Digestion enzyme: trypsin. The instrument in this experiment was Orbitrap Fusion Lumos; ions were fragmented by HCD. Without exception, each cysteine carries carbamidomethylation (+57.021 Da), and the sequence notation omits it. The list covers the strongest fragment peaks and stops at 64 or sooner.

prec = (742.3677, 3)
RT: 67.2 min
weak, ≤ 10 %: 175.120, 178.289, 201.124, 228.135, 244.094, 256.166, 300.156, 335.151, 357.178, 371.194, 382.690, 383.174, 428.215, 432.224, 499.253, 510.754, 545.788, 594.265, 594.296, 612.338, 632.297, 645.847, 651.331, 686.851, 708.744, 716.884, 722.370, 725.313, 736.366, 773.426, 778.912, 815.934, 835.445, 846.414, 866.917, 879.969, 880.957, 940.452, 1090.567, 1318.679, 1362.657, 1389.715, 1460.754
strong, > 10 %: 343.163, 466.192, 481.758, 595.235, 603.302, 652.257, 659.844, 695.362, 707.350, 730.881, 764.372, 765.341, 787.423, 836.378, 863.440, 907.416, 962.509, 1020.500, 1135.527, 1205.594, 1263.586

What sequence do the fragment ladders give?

The precursor ion at m/z 742.3677 carries charge 3+, so its neutral mass is 2224.081 Da.

y ions, from the C-terminus, starting at water plus a proton (19.018):
y1 175.120: +156.102 = R
y2 335.151: +160.031 = C(+57.02)
y3 466.192: +131.041 = M
y4 595.235: +129.043 = E
y5 652.257: +57.022 = G
y6 765.341: +113.084 = L/I
y7 836.378: +71.037 = A
y8 907.416: +71.038 = A
y9 1020.500: +113.084 = L/I
y10 1135.527: +115.027 = D
y11 1263.586: +128.059 = Q
y12 1362.657: +99.071 = V
The whole peptide (MH+) lies 862.43 above the last y ion, matching residues not identified by this step

Take a proton (1.007) as the start and read the b series from the N-terminus:
b ion 594.265: +593.258 = residues not identified by this step
b ion 707.350: +113.085 = L/I
b ion 764.372: +57.022 = G
b ion 863.440: +99.068 = V
b ion 962.509: +99.069 = V
b ion 1090.567: +128.058 = Q
b ion 1205.594: +115.027 = D
b ion 1318.679: +113.085 = L/I
b ion 1389.715: +71.036 = A
b ion 1460.754: +71.039 = A

Putting the steps together: (593.258 Da)LGVVQDLAALGEMCR. This is not a full sequence. I and L are not distinguished.

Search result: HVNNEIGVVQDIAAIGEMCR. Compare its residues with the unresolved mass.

593.258 Da is HVNNE, whose residues add up to 593.256.
Whole peptide: calculated 2224.073 Da, measured 2224.081.

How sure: firm, 99%
Assigned peaks: {"y1": 175.120, "internal-VQ": 228.135, "internal-NE": 244.094, "internal-GVV": 256.166, "internal-EIG": 300.156, "y2": 335.151, "internal-VQD": 343.163, "internal-NEI": 357.178, "internal-DIAA": 371.194, "b7(2+)": 382.690, "y6(2+)": 383.174, "internal-QDIA": 428.215, "b8(2+)": 432.224, "y3": 466.192, "b9(2+)": 481.758, "y9(2+)": 510.754, "b10(2+)": 545.788, "b5": 594.265, "b11-H2O(2+)": 594.296, "y4": 595.235, "b11(2+)": 603.302, "y11(2+)": 632.297, "b12-NH3(2+)": 651.331, "y5": 652.257, "b12(2+)": 659.844, "b13-NH3(2+)": 686.851, "b13(2+)": 695.362, "b6": 707.350, "b14-NH3(2+)": 722.370, "b14(2+)": 730.881, "precursor-H2O(3+)": 736.366, "b7": 764.372, "y6": 765.341, "b15-NH3(2+)": 778.912, "b15(2+)": 787.423, "b16(2+)": 815.934, "a8": 835.445, "y7": 836.378, "b8-NH3": 846.414, "b8": 863.440, "y8": 907.416, "b9": 962.509, "y9": 1020.500, "b10": 1090.567, "y10": 1135.527, "b11": 1205.594, "y11": 1263.586, "b12": 1318.679, "y12": 1362.657, "b13": 1389.715, "b14": 1460.754}